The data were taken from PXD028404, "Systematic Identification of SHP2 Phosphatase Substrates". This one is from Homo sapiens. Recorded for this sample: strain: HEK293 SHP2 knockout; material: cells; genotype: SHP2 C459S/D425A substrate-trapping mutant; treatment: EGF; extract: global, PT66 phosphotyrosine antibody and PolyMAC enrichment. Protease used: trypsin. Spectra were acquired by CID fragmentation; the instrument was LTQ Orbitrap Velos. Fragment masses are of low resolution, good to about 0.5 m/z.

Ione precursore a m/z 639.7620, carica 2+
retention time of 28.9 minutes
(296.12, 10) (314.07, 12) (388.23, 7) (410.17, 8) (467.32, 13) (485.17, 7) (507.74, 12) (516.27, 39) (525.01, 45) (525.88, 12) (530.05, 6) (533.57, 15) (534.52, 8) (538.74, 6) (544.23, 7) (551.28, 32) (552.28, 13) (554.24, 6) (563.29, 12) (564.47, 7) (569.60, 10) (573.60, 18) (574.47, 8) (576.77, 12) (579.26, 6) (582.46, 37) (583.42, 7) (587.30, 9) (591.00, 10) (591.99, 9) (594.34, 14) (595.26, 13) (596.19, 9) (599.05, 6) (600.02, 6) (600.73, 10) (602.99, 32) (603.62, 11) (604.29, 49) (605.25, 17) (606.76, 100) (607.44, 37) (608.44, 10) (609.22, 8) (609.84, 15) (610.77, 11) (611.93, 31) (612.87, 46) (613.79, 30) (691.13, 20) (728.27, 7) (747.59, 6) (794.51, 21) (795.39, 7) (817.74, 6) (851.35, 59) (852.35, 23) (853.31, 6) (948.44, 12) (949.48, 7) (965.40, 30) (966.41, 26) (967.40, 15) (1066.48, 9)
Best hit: DPTNGY[+79.9663]YNVR - 0.98
Modifications: phosphorylation on Y6
Formula: C52H76N15O21P
Explained intensity: 28%
Bonds covered: 7 of 9
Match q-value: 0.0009
Protein match: Kin of IRRE-like protein 1 (KIRREL1, Q96J84)
Neutral mass: 1277.509 Da
Order not fixed by the main ion series: N8-R10
Explained peaks:
y_6: 851.35
y_9²⁺: 582.46
y_4: 551.28
y_7: 965.40
y_6 iso1: 852.35
y_5: 794.51
b_5-H2O: 467.32
y_4 iso1: 552.28
y_7-NH3: 948.44
b_3: 314.07
b_3-H2O: 296.12
y_8: 1066.48
b_4-H2O: 410.17
b_5: 485.17
b_6: 728.27
y_7-NH3 iso1: 949.48
y_3: 388.23
y_5 iso1: 795.39